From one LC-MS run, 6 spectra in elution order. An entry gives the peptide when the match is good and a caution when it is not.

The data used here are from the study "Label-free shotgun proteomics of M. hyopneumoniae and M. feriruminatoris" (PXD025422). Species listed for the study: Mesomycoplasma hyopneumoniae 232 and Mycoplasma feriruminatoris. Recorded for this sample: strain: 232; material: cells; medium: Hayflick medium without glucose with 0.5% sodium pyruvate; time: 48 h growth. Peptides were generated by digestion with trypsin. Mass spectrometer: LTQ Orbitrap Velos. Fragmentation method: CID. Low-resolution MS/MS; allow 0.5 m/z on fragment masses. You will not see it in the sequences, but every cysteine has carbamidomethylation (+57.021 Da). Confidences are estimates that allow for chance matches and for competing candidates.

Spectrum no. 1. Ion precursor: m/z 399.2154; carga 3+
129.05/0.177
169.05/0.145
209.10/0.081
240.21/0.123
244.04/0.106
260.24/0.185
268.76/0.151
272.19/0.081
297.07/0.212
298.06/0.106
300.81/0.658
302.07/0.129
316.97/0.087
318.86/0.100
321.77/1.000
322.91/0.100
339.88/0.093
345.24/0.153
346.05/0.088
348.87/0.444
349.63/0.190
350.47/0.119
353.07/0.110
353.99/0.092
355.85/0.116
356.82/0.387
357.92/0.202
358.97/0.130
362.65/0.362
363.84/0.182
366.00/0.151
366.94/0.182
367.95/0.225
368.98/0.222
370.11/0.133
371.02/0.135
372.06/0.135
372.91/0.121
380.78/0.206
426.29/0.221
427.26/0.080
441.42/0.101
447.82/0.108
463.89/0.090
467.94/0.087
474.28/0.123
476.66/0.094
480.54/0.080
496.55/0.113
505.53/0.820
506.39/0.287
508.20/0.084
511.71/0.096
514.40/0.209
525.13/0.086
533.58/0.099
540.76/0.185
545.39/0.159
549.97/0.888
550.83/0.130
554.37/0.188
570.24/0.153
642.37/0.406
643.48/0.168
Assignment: PAQEKPAETPK (99%)
Modifications: none; Formula: C52H86N14O18
Fragment ions:
129.05/0.177 none
169.05/0.145 none
209.10/0.081 none
240.21/0.123 none
244.04/0.106 none
260.24/0.185 none
268.76/0.151 none
272.19/0.081 none
297.07/0.212 none
298.06/0.106 none
300.81/0.658 y8(3+)
302.07/0.129 none
316.97/0.087 none
318.86/0.100 none
321.77/1.000 y6(2+)
322.91/0.100 none
339.88/0.093 none
345.24/0.153 y3
346.05/0.088 none
348.87/0.444 none
349.63/0.190 none
350.47/0.119 none
353.07/0.110 none
353.99/0.092 none
355.85/0.116 none
356.82/0.387 none
357.92/0.202 none
358.97/0.130 none
362.65/0.362 none
363.84/0.182 none
366.00/0.151 none
366.94/0.182 none
367.95/0.225 none
368.98/0.222 none
370.11/0.133 none
371.02/0.135 none
372.06/0.135 none
372.91/0.121 none
380.78/0.206 none
426.29/0.221 b4 or b8(2+)
427.26/0.080 none
441.42/0.101 none
447.82/0.108 none
463.89/0.090 none
467.94/0.087 none
474.28/0.123 y4
476.66/0.094 none
480.54/0.080 none
496.55/0.113 none
505.53/0.820 none
506.39/0.287 none
508.20/0.084 none
511.71/0.096 none
514.40/0.209 y9(2+)
525.13/0.086 none
533.58/0.099 none
540.76/0.185 none
545.39/0.159 y5
549.97/0.888 y10(2+)
550.83/0.130 none
554.37/0.188 b5
570.24/0.153 none
642.37/0.406 y6
643.48/0.168 y6 isotope

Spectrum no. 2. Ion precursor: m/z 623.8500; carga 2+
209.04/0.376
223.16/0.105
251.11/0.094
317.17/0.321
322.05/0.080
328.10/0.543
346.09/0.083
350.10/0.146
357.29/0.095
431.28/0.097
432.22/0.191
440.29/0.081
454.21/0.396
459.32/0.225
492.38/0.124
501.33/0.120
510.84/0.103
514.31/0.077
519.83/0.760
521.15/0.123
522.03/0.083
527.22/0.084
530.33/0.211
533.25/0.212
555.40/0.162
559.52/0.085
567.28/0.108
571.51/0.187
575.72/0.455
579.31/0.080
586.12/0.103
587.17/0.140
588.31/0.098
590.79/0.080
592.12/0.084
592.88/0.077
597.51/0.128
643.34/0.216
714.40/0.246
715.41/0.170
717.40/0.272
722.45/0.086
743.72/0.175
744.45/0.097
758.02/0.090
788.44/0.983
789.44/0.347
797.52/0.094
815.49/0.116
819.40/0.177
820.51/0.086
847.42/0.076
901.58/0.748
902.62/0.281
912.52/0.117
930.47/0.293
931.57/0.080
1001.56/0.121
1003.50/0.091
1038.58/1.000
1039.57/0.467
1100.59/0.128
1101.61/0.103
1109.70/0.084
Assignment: HAHIALATN[Deamidated]AVK (99%)
Modifications: deamidation on N9; Formula: C55H91N17O16
Fragment ions:
209.04/0.376 b2
223.16/0.105 none
251.11/0.094 none
317.17/0.321 y3
322.05/0.080 b6(2+)
328.10/0.543 b3-18
346.09/0.083 b3
350.10/0.146 none
357.29/0.095 none
431.28/0.097 a4
432.22/0.191 y4
440.29/0.081 none
454.21/0.396 none
459.32/0.225 b4
492.38/0.124 none
501.33/0.120 none
510.84/0.103 none
514.31/0.077 none
519.83/0.760 y10(2+)
521.15/0.123 none
522.03/0.083 none
527.22/0.084 none
530.33/0.211 b5
533.25/0.212 y5
555.40/0.162 y11(2+)
559.52/0.085 none
567.28/0.108 none
571.51/0.187 none
575.72/0.455 none
579.31/0.080 none
586.12/0.103 none
587.17/0.140 none
588.31/0.098 none
590.79/0.080 none
592.12/0.084 none
592.88/0.077 none
597.51/0.128 none
643.34/0.216 b6
714.40/0.246 b7
715.41/0.170 none
717.40/0.272 y7
722.45/0.086 none
743.72/0.175 none
744.45/0.097 none
758.02/0.090 none
788.44/0.983 y8
789.44/0.347 y8 isotope
797.52/0.094 b8-18
815.49/0.116 b8
819.40/0.177 none
820.51/0.086 none
847.42/0.076 none
901.58/0.748 y9
902.62/0.281 y9 isotope
912.52/0.117 b9-18
930.47/0.293 b9
931.57/0.080 b9 isotope
1001.56/0.121 b10
1003.50/0.091 none
1038.58/1.000 y10
1039.57/0.467 y10 isotope
1100.59/0.128 b11
1101.61/0.103 b11 isotope
1109.70/0.084 y11

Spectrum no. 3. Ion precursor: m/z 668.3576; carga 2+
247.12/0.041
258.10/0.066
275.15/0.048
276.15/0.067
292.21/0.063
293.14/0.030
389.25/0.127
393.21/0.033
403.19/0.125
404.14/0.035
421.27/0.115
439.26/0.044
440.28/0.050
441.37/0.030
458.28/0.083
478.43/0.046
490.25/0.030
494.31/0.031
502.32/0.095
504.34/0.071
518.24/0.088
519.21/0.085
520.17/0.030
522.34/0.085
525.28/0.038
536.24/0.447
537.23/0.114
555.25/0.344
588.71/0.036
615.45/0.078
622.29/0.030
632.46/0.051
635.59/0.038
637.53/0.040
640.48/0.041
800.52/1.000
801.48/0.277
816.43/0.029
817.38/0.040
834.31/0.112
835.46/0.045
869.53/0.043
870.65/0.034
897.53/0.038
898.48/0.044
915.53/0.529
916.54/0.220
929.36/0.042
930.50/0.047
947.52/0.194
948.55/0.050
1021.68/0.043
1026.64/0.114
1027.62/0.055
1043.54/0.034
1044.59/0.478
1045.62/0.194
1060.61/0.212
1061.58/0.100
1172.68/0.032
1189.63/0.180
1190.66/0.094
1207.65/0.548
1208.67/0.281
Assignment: KYEN[Deamidated]GQLLLEK (99%)
Modifications: deamidation on N4; Formula: C60H98N14O20
Fragment ions:
247.12/0.041 none
258.10/0.066 y2-18
275.15/0.048 b2-17
276.15/0.067 y2
292.21/0.063 b2
293.14/0.030 none
389.25/0.127 y3
393.21/0.033 a3
403.19/0.125 b3-18
404.14/0.035 none
421.27/0.115 b3
439.26/0.044 none
440.28/0.050 none
441.37/0.030 none
458.28/0.083 y8(2+)
478.43/0.046 none
490.25/0.030 none
494.31/0.031 none
502.32/0.095 y4
504.34/0.071 none
518.24/0.088 b4-18
519.21/0.085 none
520.17/0.030 none
522.34/0.085 none
525.28/0.038 none
536.24/0.447 b4
537.23/0.114 b4 isotope
555.25/0.344 none
588.71/0.036 none
615.45/0.078 y5
622.29/0.030 none
632.46/0.051 none
635.59/0.038 none
637.53/0.040 none
640.48/0.041 none
800.52/1.000 y7
801.48/0.277 y7 isotope
816.43/0.029 b7-18
817.38/0.040 b7-17
834.31/0.112 b7
835.46/0.045 b7 isotope
869.53/0.043 none
870.65/0.034 none
897.53/0.038 y8-18
898.48/0.044 y8-17
915.53/0.529 y8
916.54/0.220 y8 isotope
929.36/0.042 none
930.50/0.047 b8-17
947.52/0.194 b8
948.55/0.050 b8 isotope
1021.68/0.043 none
1026.64/0.114 y9-18
1027.62/0.055 none
1043.54/0.034 b9-17
1044.59/0.478 y9
1045.62/0.194 y9 isotope
1060.61/0.212 b9
1061.58/0.100 b9 isotope
1172.68/0.032 b10-17
1189.63/0.180 b10
1190.66/0.094 none
1207.65/0.548 y10
1208.67/0.281 y10 isotope

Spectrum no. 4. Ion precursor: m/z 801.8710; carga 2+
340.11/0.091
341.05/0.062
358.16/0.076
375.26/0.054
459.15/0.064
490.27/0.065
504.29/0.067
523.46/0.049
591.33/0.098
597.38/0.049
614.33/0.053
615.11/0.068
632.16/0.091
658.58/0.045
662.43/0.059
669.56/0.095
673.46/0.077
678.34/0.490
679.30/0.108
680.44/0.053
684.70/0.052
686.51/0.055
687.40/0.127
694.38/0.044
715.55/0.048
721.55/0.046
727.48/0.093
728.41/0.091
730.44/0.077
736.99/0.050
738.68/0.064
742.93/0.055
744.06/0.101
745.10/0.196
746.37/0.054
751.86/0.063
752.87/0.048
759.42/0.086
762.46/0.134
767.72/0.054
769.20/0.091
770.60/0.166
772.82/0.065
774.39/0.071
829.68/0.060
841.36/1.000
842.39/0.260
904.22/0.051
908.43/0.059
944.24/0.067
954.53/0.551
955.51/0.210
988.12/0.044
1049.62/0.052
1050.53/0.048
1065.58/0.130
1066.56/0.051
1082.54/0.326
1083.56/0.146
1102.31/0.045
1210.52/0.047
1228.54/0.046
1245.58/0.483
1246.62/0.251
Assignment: NN[Deamidated]QYQIYSTDIDK (55%); N[Deamidated]NQYQIYSTDIDK (40%)
Fragment ions, assuming the first:
340.11/0.091 b3-18
341.05/0.062 none
358.16/0.076 none
375.26/0.054 y3
459.15/0.064 none
490.27/0.065 y4
504.29/0.067 b4-17
523.46/0.049 none
591.33/0.098 y5
597.38/0.049 none
614.33/0.053 none
615.11/0.068 none
632.16/0.091 b5-17
658.58/0.045 none
662.43/0.059 none
669.56/0.095 none
673.46/0.077 none
678.34/0.490 y6
679.30/0.108 y6 isotope
680.44/0.053 none
684.70/0.052 none
686.51/0.055 none
687.40/0.127 y11(2+)
694.38/0.044 none
715.55/0.048 none
721.55/0.046 none
727.48/0.093 none
728.41/0.091 none
730.44/0.077 none
736.99/0.050 none
738.68/0.064 none
742.93/0.055 none
744.06/0.101 none
745.10/0.196 y12(2+)
746.37/0.054 none
751.86/0.063 none
752.87/0.048 none
759.42/0.086 none
762.46/0.134 b6
767.72/0.054 none
769.20/0.091 none
770.60/0.166 none
772.82/0.065 none
774.39/0.071 none
829.68/0.060 none
841.36/1.000 y7
842.39/0.260 y7 isotope
904.22/0.051 none
908.43/0.059 b7-17
944.24/0.067 none
954.53/0.551 y8
955.51/0.210 y8 isotope
988.12/0.044 none
1049.62/0.052 none
1050.53/0.048 none
1065.58/0.130 y9-17
1066.56/0.051 y9-17 isotope
1082.54/0.326 y9
1083.56/0.146 y9 isotope
1102.31/0.045 none
1210.52/0.047 b10-18
1228.54/0.046 none
1245.58/0.483 y10
1246.62/0.251 y10 isotope

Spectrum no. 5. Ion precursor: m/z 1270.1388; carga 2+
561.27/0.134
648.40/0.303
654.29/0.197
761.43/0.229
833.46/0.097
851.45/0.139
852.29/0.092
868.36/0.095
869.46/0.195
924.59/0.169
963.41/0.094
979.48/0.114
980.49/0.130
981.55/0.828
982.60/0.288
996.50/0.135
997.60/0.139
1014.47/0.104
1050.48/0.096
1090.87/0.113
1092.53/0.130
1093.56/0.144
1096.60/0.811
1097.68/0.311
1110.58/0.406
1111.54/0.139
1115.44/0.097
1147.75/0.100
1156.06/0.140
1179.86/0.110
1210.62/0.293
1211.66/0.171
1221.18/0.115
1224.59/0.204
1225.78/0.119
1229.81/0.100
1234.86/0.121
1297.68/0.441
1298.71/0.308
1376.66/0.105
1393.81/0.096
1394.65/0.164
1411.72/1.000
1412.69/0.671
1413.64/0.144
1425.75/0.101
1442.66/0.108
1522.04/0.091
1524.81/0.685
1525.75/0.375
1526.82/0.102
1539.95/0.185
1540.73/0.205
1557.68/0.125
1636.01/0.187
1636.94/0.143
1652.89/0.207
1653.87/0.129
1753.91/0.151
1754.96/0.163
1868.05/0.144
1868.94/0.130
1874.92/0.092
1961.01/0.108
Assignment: QVLSNENTQLNSNN[Deamidated]GYLSTVTIK at M+1 (90%)
Modifications: deamidation on N14; Formula: C107H176N30O41
Fragment ions:
561.27/0.134 y5
648.40/0.303 y6
654.29/0.197 b6-17
761.43/0.229 y7
833.46/0.097 none
851.45/0.139 none
852.29/0.092 none
868.36/0.095 b8-18
869.46/0.195 b8-17
924.59/0.169 y8
963.41/0.094 none
979.48/0.114 none
980.49/0.130 none
981.55/0.828 y9
982.60/0.288 y9 isotope
996.50/0.135 b9-18
997.60/0.139 b9-17
1014.47/0.104 b9
1050.48/0.096 none
1090.87/0.113 none
1092.53/0.130 none
1093.56/0.144 none
1096.60/0.811 y10
1097.68/0.311 y10 isotope
1110.58/0.406 b10-17
1111.54/0.139 b10-17 isotope
1115.44/0.097 none
1147.75/0.100 none
1156.06/0.140 y21(2+)
1179.86/0.110 none
1210.62/0.293 y11
1211.66/0.171 y11 isotope
1221.18/0.115 none
1224.59/0.204 b11-17
1225.78/0.119 b11-17 isotope
1229.81/0.100 none
1234.86/0.121 none
1297.68/0.441 y12
1298.71/0.308 y12 isotope
1376.66/0.105 none
1393.81/0.096 none
1394.65/0.164 y13-17
1411.72/1.000 y13
1412.69/0.671 y13 isotope
1413.64/0.144 none
1425.75/0.101 b13-17
1442.66/0.108 b13
1522.04/0.091 none
1524.81/0.685 y14
1525.75/0.375 y14 isotope
1526.82/0.102 none
1539.95/0.185 none
1540.73/0.205 b14-17
1557.68/0.125 b14
1636.01/0.187 none
1636.94/0.143 none
1652.89/0.207 y15
1653.87/0.129 y15 isotope
1753.91/0.151 y16
1754.96/0.163 y16 isotope
1868.05/0.144 y17
1868.94/0.130 y17 isotope
1874.92/0.092 none
1961.01/0.108 none

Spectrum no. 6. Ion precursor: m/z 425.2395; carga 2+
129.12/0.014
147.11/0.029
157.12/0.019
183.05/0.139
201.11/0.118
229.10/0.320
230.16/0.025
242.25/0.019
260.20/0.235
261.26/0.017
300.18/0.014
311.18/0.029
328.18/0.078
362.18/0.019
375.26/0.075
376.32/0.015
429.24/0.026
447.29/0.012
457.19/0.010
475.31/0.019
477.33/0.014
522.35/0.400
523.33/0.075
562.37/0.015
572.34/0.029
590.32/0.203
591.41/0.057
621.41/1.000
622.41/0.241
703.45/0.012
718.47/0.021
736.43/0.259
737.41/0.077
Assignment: LDVFDLK (99%)
Modifications: none; Formula: C40H64N8O12
Fragment ions:
129.12/0.014 none
147.11/0.029 y1
157.12/0.019 none
183.05/0.139 none
201.11/0.118 a2
229.10/0.320 b2
230.16/0.025 none
242.25/0.019 none
260.20/0.235 y2
261.26/0.017 none
300.18/0.014 none
311.18/0.029 none
328.18/0.078 b3
362.18/0.019 none
375.26/0.075 y3
376.32/0.015 y3 isotope
429.24/0.026 none
447.29/0.012 none
457.19/0.010 none
475.31/0.019 b4
477.33/0.014 none
522.35/0.400 y4
523.33/0.075 y4 isotope
562.37/0.015 none
572.34/0.029 b5-18
590.32/0.203 b5
591.41/0.057 b5 isotope
621.41/1.000 y5
622.41/0.241 y5 isotope
703.45/0.012 b6
718.47/0.021 y6-18
736.43/0.259 y6
737.41/0.077 y6 isotope